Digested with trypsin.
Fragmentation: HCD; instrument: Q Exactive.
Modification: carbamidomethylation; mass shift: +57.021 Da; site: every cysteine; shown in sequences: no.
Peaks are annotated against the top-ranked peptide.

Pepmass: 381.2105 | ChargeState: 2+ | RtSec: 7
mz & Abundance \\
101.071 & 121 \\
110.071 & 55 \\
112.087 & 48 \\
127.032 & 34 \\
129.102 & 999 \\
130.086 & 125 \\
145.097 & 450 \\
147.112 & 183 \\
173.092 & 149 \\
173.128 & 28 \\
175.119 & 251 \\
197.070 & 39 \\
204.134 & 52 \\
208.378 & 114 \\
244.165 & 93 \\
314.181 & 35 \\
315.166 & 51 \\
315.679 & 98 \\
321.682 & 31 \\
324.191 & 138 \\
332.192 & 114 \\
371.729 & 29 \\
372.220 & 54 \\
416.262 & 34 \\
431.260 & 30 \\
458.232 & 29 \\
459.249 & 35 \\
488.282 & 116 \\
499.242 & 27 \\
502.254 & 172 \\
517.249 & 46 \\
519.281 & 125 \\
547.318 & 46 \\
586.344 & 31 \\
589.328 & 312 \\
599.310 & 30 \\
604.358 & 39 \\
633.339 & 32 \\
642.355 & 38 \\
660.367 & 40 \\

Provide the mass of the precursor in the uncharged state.
Subtract 1.00728 from the m/z and multiply the result by 2: 760.406 Da.

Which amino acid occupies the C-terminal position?
K, that is, lysine.

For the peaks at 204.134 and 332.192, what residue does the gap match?
It works out to 128.058, which fits glutamine (Q) (residue mass 128.059).

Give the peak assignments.
147.112 (y1 +K), 204.134 (y2 +G), 332.192 (y3 +Q), 431.260 (y4 +V), 488.282 (y5 +G), 589.328 (y6 +T), 660.367 (y7 +A), 173.092 (b2 +TA), 129.102 (y1-H2O), 130.086 (y1-NH3), 314.181 (y3-H2O), 315.166 (y3-NH3), 642.355 (y7-H2O), 321.682 (y7-H2O^2+), 145.097 (a2), 101.071 (immonium Q)

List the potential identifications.
  TATGVQGK | 0.99

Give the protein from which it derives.
Rab GTPase-activating protein 1 (RABGAP1, Q9Y3P9), residues 1059 to 1066.